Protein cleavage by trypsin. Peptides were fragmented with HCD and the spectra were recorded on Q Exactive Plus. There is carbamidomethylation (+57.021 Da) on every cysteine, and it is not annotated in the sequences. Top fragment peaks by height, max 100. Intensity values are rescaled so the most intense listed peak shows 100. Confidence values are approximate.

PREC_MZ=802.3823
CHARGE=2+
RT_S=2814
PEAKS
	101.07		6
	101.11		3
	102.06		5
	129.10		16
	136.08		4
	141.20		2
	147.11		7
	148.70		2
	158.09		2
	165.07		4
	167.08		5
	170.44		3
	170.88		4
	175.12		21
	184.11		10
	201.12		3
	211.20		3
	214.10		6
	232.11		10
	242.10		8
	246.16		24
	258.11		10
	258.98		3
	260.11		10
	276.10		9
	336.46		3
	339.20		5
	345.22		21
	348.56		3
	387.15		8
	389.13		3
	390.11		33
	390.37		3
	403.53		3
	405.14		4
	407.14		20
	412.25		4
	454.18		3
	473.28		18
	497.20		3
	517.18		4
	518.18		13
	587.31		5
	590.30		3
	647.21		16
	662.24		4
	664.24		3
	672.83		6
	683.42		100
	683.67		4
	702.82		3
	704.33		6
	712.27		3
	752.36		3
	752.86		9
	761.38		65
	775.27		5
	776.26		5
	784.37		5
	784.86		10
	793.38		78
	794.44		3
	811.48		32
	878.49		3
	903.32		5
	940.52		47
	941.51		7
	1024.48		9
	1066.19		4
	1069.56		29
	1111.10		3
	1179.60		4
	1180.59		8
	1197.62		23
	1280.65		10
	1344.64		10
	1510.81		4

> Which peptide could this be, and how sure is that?
QMM[Oxidation]QEEQPLQVAR (prob. 0.99)

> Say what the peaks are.
175.12: y1 +R, 246.16: y2 +A, 345.22: y3 +V, 473.28: y4 +Q, 683.42: y6 +PL, 811.48: y7 +Q, 940.52: y8 +E, 1069.56: y9 +E, 1197.62: y10 +Q, 672.83: y11(2+) +M[Oxidation], 260.11: b2 +QM, 407.14: b3 +M[Oxidation], 158.09: y1-17, 1180.59: y10-17, 242.10: b2-18, 389.13: b3-18, 390.11: b3-17, 518.18: b4-17, 647.21: b5-17, 775.27: b6-18, 776.26: b6-17, 101.07: a1, 232.11: a2, 793.38: precursor-18(2+), 258.11: internal QE, 276.10: internal M[Oxidation]Q, 339.20: internal QPL, 387.15: internal QEE, 405.14: internal M[Oxidation]QE, 412.25: internal LQVA, 102.06: immonium E